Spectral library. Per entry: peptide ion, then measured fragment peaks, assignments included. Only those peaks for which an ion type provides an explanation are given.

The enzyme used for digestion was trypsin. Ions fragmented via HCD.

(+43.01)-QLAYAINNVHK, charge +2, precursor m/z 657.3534
129.102 [16] y1-H2O
136.076 [13] imm. Y
144.077 [17] a1
147.113 [14] y1
172.072 [91] b1
266.161 [10] y2-H2O
268.129 [16] b2-NH3
284.172 [26] y2
285.155 [100] b2
339.166 [18] b3-NH3
356.193 [52] b3
479.759 [10] y8(2+)
519.256 [13] b4
611.325 [31] y5
724.409 [38] y6
795.446 [69] y7
941.486 [8] y8-NH3
958.509 [99] y8
1029.546 [67] y9
1142.629 [38] y10
Probability: 90%

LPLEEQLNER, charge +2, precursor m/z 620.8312
175.119 [7] y1
183.149 [45] a2
211.144 [43] b2
215.139 [12] internal LE-CO
243.134 [4] internal LE
304.161 [15] y2
324.228 [8] b3
340.187 [21] internal PLE
425.276 [3] a4
453.271 [10] b4
555.282 [4] y9-H2O(2+)
564.288 [100] y9(2+)
788.389 [69] y6
899.421 [7] y7-H2O
917.431 [93] y7
1030.515 [80] y8
1127.567 [22] y9
Probability: 99%

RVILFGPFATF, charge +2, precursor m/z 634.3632
120.081 [19] imm. F
145.097 [5] internal AT-CO
166.086 [24] y1
173.092 [11] internal AT
217.133 [10] internal PF-CO
245.128 [4] internal PF
249.123 [6] y2-H2O
267.134 [39] y2
302.150 [5] internal FGP
316.165 [4] internal PFA
320.160 [13] y3-H2O
343.721 [10] b6(2+)
369.261 [8] b3
373.187 [4] internal GPFA
392.247 [18] b7(2+)
454.350 [5] a4
465.781 [5] b8(2+)
482.345 [17] b4
551.823 [6] b10(2+)
601.418 [8] a5
621.303 [5] y6-H2O
625.358 [10] prec-H2O(2+)
629.413 [36] b5
686.434 [100] b6
902.560 [23] a8
930.555 [54] b8
973.597 [43] a9
1001.592 [62] b9
1074.644 [6] a10
1084.629 [6] b10-H2O
1102.639 [13] b10
Probability: 99%